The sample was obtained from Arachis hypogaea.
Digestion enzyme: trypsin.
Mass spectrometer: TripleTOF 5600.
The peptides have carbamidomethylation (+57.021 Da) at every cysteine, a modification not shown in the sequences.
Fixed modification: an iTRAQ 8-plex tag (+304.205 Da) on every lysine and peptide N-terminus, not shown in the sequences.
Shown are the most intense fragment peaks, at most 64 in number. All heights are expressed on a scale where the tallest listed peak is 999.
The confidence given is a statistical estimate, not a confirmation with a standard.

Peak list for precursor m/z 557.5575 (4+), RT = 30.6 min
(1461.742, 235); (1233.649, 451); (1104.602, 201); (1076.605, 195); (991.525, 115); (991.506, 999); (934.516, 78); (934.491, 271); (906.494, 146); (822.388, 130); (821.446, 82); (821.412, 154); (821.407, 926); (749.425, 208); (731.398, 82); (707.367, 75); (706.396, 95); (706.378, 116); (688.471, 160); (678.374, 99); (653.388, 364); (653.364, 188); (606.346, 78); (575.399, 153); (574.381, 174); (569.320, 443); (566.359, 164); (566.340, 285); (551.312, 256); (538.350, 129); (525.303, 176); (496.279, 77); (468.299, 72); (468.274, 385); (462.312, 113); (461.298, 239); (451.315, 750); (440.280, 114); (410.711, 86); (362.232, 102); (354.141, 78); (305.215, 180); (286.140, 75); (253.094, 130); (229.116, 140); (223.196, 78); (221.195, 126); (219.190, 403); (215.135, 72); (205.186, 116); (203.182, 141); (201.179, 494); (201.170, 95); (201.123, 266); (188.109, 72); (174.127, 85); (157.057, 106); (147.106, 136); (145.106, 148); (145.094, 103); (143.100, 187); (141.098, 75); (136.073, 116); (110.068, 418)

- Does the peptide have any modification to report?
  Nope.

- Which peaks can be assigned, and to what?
  451.32,y1
566.34,y2
653.36,y3
468.27,b1
569.32,b2
706.38,b3
821.41,b4
934.49,b5
991.51,b6
1104.60,b7
1233.65,b8
1461.74,b10
749.43,y4-NH3
551.31,b2-H2O
440.28,a1
678.37,a3
906.49,a5
1076.61,a7
201.12,int(LS)
229.12,int(DL)
286.14,int(DLG)
354.14,int(THD)
110.07,H immonium
136.07,Y immonium

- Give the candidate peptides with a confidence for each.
  YTHDLGLELDLSDK (confidence 0.99)